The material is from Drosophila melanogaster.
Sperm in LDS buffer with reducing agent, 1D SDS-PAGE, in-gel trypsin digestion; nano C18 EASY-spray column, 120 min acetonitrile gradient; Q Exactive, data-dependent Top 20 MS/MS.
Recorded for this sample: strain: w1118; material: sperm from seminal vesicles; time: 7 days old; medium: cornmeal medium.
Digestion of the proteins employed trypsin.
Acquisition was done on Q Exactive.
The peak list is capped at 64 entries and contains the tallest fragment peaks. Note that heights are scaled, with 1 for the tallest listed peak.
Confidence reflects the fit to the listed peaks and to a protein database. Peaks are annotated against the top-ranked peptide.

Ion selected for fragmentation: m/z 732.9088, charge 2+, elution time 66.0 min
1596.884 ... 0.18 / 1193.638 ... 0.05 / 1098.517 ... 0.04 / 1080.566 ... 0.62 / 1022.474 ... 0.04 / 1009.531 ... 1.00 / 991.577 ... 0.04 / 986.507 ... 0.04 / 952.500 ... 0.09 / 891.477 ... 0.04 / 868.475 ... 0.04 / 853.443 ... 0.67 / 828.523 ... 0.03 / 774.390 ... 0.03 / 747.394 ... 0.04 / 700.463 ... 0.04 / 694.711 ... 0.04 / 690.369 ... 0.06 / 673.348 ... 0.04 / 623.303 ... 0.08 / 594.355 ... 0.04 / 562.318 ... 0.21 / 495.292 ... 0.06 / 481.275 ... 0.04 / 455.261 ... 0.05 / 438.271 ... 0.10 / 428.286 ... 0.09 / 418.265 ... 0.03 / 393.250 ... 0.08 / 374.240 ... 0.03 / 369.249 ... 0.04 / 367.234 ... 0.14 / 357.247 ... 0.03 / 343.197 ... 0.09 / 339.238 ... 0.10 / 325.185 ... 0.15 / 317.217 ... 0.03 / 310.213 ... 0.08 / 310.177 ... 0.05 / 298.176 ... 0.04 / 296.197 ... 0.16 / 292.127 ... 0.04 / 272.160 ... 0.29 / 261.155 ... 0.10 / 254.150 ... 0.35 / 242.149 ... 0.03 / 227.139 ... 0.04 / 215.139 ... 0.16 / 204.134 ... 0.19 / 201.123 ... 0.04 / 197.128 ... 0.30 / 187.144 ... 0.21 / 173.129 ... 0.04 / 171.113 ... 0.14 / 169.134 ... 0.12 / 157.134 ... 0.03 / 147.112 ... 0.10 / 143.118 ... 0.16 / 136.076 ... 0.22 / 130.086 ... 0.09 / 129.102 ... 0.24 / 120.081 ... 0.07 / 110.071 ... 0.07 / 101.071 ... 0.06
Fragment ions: 101.071 Q immonium; 129.102 y1-18; 130.086 y1-17; 136.076 Y immonium; 143.118 a2; 147.112 y1; 171.113 b2; 187.144 LT-28 internal; 197.128 LT-18 internal; 204.134 y2; 215.139 LT internal; 242.149 LAG internal; 254.150 b3-18; 272.160 b3; 292.127 YQ internal; 317.217 y3; 343.197 TLAG internal; 367.234 b4-18; 418.265 y4; 438.271 b5-18; 495.292 b6-18; 562.318 y6; 594.355 b7-18; 673.348 y7-17; 853.443 y8; 952.500 y9; 1009.531 y10; 1080.566 y11
Suggested sequence: GLTLAGVYQGSTLGK - 99%
Modifications: none; Elemental formula: C65H109N17O21; Precursor mass error: +3.2 ppm; Bonds covered: 11 of 14; Observed mass: 1463.803 Da; Residues whose order the peaks leave open: G1-L2, Y8-Q9, G10-S11